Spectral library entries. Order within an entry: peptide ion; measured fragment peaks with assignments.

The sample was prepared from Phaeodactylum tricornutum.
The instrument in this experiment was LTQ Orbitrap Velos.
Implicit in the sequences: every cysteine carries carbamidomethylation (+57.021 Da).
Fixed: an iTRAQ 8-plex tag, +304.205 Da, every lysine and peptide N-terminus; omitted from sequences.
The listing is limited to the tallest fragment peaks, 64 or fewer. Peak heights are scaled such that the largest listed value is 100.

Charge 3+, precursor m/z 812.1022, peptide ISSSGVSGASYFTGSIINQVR
[136.08,81] [immonium Y]; [145.06,4] [int SG]; [175.12,18] [y1]; [198.09,7] [int SGA-H2O]; [216.10,5] [int SGA]; [219.19,6]; [221.13,6] [int FT-CO]; [223.11,7] [int SY-CO]
[249.12,8] [int FT]; [251.10,5] [int SY]; [274.19,8] [y2]; [283.14,6]; [285.12,14]; [359.70,10]; [402.25,9] [y3]; [418.24,9]
[418.29,22] [b1]; [451.31,4]; [452.75,6]; [461.76,9]; [467.27,5]; [481.26,26]; [490.27,6]; [505.33,8] [b2]
[511.79,5]; [516.29,30] [y4]; [522.35,5]; [525.79,13]; [560.30,11]; [569.30,4]; [592.35,5]; [627.83,6]
[629.37,57] [y5]; [641.83,5]; [661.38,4] [b4-H2O]; [679.39,7] [b4]; [718.40,4] [b5-H2O]; [736.41,34] [b5]; [742.46,19] [y6]; [807.48,6] [a6]
[829.49,25] [y7]; [835.48,50] [b6]; [886.51,100] [y8]; [922.51,19] [b7]; [969.54,6] [y9-H2O]; [979.53,23] [b8]; [987.56,90] [y9]; [1022.58,6] [a9]
[1050.57,22] [b9]; [1116.62,8] [y10-H2O]; [1118.60,4]; [1119.59,53] [b10-H2O]; [1131.09,5]; [1134.63,62] [y10]; [1137.60,40] [b10]; [1282.66,11] [b11-H2O]
[1297.69,16] [y11]; [1300.67,18] [b11]; [1366.71,4] [y12-H2O]; [1384.72,15] [y12]; [1447.74,4] [b12]; [1599.83,4] [y15]; [1859.82,5]; [1962.23,8]
Match confidence: 99%

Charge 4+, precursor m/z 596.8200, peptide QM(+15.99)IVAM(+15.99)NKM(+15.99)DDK
[110.07,9]; [136.08,9]; [141.09,8]; [145.10,12]; [153.11,9]; [157.10,34]; [158.08,47]; [159.10,20]
[160.09,13]; [161.11,53]; [162.09,13]; [163.10,39]; [163.11,11]; [201.18,22]; [203.18,16]; [217.14,9]
[219.19,34]; [221.19,21]; [273.62,7]; [282.14,7]; [290.66,100]; [305.20,10]; [305.22,10] [whole tag]; [333.20,18]
[347.20,17]; [396.73,12]; [432.27,8]; [433.27,51] [b1]; [451.31,38] [y1]; [547.30,9]; [548.28,27]; [549.61,12]
[558.28,67]; [564.28,35]; [564.82,7]; [566.34,13] [y2]; [570.08,10]; [580.30,87] [b2]; [580.82,7] [p-CH4SO 4+]; [581.07,12] [p-CH4SO 4+ isotope]
[655.88,10] [y6-CH4SO 2+]; [665.39,9] [a3]; [672.70,9]; [681.37,20] [y3]; [687.88,26] [y6 2+]; [692.38,7]; [693.39,64] [b3]; [694.03,10]
[729.39,12] [y7-CH4SO 2+]; [732.90,14]; [761.39,20] [y7 2+]; [764.41,15] [y4-CH4SO]; [764.91,66] [y8-CH4SO 2+]; [788.40,8] [y8-NH3 2+]; [792.46,19] [b4]; [796.41,13]
[796.91,76] [y8 2+]; [814.45,23] [y9-CH4SO 2+]; [828.40,20] [y4]; [837.94,8]; [846.45,32] [y9 2+]; [863.49,15] [b5]; [902.99,10] [y10 2+]; [1818.00,8]
Match confidence: 99%